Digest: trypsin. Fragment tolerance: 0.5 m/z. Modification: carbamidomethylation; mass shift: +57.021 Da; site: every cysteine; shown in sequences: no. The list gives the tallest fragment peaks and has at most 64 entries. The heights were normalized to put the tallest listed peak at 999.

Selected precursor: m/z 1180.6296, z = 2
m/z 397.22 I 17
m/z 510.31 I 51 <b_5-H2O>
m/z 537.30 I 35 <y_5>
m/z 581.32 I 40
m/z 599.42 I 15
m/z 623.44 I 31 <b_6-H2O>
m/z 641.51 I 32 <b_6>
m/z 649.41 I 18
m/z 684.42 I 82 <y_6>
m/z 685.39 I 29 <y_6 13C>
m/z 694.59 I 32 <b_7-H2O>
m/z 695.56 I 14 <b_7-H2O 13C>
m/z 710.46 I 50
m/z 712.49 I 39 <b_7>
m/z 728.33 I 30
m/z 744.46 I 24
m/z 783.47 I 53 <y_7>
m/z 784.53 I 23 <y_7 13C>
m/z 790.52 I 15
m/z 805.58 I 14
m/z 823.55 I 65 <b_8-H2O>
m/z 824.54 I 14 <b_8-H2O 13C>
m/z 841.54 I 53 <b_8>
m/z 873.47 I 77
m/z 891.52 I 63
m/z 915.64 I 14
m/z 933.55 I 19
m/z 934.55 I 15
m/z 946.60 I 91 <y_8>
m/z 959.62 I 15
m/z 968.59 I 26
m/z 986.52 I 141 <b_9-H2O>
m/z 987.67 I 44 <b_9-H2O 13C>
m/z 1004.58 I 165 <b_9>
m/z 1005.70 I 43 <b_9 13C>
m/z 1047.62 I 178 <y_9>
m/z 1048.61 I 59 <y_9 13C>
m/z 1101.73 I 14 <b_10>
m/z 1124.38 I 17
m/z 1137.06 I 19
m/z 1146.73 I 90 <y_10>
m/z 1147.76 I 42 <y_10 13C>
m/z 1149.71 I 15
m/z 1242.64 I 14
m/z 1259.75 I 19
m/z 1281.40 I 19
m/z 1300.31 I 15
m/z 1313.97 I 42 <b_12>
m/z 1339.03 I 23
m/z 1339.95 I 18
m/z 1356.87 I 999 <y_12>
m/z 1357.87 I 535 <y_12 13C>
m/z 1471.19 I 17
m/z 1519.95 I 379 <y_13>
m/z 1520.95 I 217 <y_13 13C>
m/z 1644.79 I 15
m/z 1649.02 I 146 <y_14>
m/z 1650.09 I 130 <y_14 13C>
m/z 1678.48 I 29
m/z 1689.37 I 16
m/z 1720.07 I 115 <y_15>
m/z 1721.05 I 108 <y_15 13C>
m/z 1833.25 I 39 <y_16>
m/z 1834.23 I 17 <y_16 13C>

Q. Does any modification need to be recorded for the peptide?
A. Nope.

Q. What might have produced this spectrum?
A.
  LTLEALAEYPIVTYVFGFTGR (99%)